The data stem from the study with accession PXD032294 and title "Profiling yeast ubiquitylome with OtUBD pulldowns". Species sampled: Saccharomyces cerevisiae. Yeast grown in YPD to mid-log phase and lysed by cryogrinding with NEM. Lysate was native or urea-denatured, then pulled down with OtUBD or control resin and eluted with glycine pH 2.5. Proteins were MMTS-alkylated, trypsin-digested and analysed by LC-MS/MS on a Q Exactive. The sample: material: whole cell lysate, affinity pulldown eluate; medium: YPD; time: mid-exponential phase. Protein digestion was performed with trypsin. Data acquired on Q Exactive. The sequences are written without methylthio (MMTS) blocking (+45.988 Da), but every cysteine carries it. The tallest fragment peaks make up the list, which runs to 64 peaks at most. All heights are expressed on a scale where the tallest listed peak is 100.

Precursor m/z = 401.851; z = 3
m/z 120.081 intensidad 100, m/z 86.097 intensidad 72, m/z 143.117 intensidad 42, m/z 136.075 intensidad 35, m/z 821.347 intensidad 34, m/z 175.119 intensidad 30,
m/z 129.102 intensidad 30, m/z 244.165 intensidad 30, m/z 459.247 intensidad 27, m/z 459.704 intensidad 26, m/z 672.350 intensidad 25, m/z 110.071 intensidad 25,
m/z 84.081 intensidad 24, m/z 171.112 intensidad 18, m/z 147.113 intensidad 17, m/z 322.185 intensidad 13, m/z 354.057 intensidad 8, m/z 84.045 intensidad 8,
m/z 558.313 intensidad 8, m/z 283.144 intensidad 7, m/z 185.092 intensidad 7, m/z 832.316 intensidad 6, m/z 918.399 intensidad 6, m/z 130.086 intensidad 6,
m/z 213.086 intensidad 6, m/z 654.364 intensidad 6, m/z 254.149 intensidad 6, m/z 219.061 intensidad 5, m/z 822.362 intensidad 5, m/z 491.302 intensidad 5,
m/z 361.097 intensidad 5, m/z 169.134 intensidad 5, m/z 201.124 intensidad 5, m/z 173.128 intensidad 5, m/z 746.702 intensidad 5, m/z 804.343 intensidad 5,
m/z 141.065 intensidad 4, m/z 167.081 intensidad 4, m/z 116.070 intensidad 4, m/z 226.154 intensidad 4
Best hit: VADPCNVHFR (99%)
PTMs: only the fixed ones
Molecular formula: C51H78N16O14S2
Theoretical neutral mass: 1202.5325 Da
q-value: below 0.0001
Species: Saccharomyces cerevisiae
Neutral mass: 1202.531 Da
Order taken from the database: V1-A2
Labelled peaks: imm. H 110.071; imm. F 120.081; a2 143.117; b2 171.112; y1 175.119; internal-DP-CO 185.092; internal-DP 213.086; y2 322.185; internal-PCN 361.097; y3 459.247; y7²⁺ 459.704; y4 558.313; y5 672.350; y6 821.347; y7 918.399